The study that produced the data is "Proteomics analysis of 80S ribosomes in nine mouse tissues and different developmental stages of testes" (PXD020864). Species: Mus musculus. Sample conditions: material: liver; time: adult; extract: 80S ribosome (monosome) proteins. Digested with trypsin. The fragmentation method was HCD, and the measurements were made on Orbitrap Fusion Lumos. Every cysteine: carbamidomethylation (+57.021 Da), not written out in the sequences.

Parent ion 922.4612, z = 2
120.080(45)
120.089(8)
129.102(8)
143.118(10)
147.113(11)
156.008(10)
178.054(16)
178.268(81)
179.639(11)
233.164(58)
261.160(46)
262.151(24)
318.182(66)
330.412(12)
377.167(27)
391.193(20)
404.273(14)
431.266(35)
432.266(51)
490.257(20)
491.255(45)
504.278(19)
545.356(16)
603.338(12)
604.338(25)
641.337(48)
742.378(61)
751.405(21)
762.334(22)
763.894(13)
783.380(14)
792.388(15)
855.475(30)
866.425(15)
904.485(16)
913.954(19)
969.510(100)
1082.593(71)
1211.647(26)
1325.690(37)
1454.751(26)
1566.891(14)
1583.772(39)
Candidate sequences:
- LFEENEINLTHIESR (prob. 0.99)
PTMs: none
Formula: C80H126N22O28
Error: -1.8 ppm
Explained intensity: 56%
Source protein: Phenylalanine-4-hydroxylase (Pah, P16331)
Location: 54-68
Order not shown by the fragments: L1-F2, S14-R15
Explained peaks: 120.080 (imm F), 233.164 (a2), 261.160 (b2), 262.151 (y2), 391.193 (y3), 504.278 (y4), 641.337 (y5), 742.378 (y6), 762.334 (b6), 783.380 (b13-17(2+)), 792.388 (y13(2+)), 855.475 (y7), 913.954 (parent-17(2+)), 969.510 (y8), 1082.593 (y9), 1211.647 (y10), 1325.690 (y11), 1454.751 (y12), 1583.772 (y13)